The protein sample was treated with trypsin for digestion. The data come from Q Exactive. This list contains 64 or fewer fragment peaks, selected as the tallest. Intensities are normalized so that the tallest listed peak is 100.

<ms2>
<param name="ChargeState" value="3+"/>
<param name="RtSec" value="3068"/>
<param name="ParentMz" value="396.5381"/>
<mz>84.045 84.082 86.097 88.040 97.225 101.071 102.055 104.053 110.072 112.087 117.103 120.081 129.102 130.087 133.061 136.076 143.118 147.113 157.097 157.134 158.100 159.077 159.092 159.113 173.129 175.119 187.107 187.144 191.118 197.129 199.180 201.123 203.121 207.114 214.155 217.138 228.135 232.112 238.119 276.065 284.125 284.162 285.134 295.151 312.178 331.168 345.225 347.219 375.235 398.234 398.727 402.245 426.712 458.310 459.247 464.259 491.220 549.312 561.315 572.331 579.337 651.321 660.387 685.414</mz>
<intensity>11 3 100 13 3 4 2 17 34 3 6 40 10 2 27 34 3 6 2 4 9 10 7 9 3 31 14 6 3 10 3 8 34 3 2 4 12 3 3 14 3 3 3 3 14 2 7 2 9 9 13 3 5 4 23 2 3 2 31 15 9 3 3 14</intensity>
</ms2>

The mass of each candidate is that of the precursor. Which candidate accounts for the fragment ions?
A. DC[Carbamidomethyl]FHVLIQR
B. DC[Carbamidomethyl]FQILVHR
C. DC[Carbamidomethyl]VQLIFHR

Candidate C.

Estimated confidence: secure
Fragment matches: 84.045 Imm-Q-NH3, 86.097 Imm-L/I, 88.040 a1, 101.071 Imm-Q, 110.072 Imm-H, 112.087 Imm-R-NH3, 120.081 Imm-F, 175.119 y1, 228.135 int. VQ, 276.065 b2, 285.134 int. FH, 295.151 y2-NH3, 312.178 y2, 398.727 y6-NH3++, 459.247 y3, 572.331 y4, 685.414 y5